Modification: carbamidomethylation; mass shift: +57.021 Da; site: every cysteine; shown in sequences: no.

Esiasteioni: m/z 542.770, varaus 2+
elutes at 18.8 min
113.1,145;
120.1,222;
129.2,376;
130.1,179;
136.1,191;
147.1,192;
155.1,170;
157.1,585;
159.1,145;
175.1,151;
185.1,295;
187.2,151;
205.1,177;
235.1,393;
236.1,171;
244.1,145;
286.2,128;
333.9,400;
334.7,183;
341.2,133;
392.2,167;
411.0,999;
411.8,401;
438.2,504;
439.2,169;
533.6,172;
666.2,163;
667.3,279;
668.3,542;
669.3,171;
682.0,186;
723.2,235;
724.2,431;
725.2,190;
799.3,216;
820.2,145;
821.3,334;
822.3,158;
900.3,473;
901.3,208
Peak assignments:
147.1 y1
392.2 y4
668.3 y6
799.3 y7
900.3 y8
185.1 b2
286.2 b3
157.1 a2
533.6 precursor-H2O++
120.1 F immonium
669.3 y6 isotope
901.3 y8 isotope
Sequence: ALTMFESTGK
Confidence: confident
Mods: none | Elemental formula: C47H77N11O16S | Monoisotopic mass: 1083.5270 Da | Backbone bonds with an ion: 5 of 9 | Order not shown by the fragments: A1-L2, F5-E6, S7-G9

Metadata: The study's record names Drosophila melanogaster and Homo sapiens. Conditions of this sample: strain: S2. Enzyme used for proteolysis: trypsin. Data were collected on Orbitrap Fusion. The fragment scans are low resolution (about ±0.5 m/z).